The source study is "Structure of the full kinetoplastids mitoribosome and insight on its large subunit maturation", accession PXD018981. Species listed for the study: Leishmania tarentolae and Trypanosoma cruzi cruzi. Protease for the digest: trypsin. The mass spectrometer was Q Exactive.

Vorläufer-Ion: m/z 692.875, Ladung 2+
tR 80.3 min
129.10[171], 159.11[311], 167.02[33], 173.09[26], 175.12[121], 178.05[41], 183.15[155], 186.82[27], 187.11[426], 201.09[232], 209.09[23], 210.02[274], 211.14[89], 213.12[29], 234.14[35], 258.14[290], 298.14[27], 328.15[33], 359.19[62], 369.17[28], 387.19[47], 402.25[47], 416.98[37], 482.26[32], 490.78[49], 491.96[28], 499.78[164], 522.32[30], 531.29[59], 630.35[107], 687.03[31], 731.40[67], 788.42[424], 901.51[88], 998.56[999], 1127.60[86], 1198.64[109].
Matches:
* SVAEPIGTVEQVR: 0.99
Mods: none; Cleavages seen: 10 of 12; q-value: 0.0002
Ions assigned:
129.10[171] [unknown], 159.11[311] [a2+], 167.02[33] [unknown], 173.09[26] [int AE-CO], 175.12[121] [y1+], 178.05[41] [unknown], 183.15[155] [int PI-CO], 186.82[27] [unknown], 187.11[426] [b2+], 201.09[232] [int AE], 209.09[23] [unknown], 210.02[274] [unknown], 211.14[89] [int PI], 213.12[29] [unknown], 234.14[35] [unknown], 258.14[290] [b3+], 298.14[27] [int AEP], 328.15[33] [unknown], 359.19[62] [a4+], 369.17[28] [b4-H2O+], 387.19[47] [b4+], 402.25[47] [y3+], 416.98[37] [unknown], 482.26[32] [unknown], 490.78[49] [y9-H2O++], 491.96[28] [unknown], 499.78[164] [y9++], 522.32[30] [unknown], 531.29[59] [y4+], 630.35[107] [y5+], 687.03[31] [unknown], 731.40[67] [y6+], 788.42[424] [y7+], 901.51[88] [y8+], 998.56[999] [y9+], 1127.60[86] [y10+], 1198.64[109] [y11+].